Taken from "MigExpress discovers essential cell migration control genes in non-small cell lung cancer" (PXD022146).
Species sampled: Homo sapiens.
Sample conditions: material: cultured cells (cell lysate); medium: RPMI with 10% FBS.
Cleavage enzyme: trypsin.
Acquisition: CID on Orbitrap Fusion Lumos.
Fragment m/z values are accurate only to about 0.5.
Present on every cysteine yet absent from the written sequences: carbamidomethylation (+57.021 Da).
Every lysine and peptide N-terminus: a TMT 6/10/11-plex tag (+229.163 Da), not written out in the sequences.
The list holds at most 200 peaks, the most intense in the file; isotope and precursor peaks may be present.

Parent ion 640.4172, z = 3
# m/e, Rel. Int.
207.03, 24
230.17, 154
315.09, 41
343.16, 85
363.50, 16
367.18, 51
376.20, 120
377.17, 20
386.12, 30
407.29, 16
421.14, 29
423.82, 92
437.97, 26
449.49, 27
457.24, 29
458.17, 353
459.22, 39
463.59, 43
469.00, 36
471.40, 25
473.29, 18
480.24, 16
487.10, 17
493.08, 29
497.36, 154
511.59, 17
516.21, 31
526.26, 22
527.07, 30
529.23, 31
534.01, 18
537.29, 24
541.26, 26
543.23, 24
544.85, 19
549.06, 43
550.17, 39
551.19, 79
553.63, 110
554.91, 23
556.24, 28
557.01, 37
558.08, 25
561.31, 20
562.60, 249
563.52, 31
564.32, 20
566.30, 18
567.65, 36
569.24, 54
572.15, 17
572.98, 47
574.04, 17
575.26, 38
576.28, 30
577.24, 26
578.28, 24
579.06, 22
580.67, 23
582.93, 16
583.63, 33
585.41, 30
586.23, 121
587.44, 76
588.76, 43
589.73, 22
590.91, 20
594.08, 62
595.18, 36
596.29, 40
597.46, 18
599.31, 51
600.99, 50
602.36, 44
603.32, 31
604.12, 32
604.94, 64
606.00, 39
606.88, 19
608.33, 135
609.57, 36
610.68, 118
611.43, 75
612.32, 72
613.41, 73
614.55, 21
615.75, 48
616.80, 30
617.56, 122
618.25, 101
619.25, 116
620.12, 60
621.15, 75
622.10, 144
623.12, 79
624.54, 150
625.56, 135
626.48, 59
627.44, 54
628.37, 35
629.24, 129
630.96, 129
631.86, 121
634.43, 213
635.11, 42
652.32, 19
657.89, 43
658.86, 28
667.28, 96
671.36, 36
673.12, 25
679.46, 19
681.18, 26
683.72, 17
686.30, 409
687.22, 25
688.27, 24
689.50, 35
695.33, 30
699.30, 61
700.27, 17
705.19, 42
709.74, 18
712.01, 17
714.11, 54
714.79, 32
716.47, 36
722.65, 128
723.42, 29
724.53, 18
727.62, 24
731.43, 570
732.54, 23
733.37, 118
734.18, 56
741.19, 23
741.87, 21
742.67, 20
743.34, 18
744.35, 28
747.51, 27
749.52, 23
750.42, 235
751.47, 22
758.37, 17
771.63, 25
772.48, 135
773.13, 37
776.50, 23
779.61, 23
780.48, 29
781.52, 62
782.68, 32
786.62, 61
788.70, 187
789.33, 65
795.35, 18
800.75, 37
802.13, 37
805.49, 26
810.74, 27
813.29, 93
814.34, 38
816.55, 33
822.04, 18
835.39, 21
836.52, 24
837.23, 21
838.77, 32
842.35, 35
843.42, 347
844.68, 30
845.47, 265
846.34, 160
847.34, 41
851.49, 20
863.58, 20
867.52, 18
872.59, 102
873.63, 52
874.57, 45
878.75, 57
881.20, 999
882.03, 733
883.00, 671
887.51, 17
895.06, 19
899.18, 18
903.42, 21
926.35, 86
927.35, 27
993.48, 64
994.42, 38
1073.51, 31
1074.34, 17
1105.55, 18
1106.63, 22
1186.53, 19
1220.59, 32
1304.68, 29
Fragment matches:
* 343.16 = b1
* 376.20 = y1
* 377.17 = y1 iso1
* 423.82 = y3++
* 458.17 = b2
* 459.22 = b2 iso1
* 497.36 = y4++
* 586.23 = b3
* 634.43 = precursor-H2O+++
* 667.28 = y7++
* 731.43 = y8++
* 733.37 = y2
* 734.18 = y2 iso1
* 772.48 = b9++
* 813.29 = b5
* 814.34 = b5 iso1
* 926.35 = b6
* 927.35 = b6 iso1
ID: LDQINLFLKK, 0.99
Theoretical neutral mass: 1918.2224 Da
Precursor mass error: +3.8 ppm
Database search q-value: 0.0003
From protein: Intermembrane lipid transfer protein VPS13B (VPS13B, Q7Z7G8)
Location: 2060-2069
Species: Homo sapiens
Observed mass: 1918.230 Da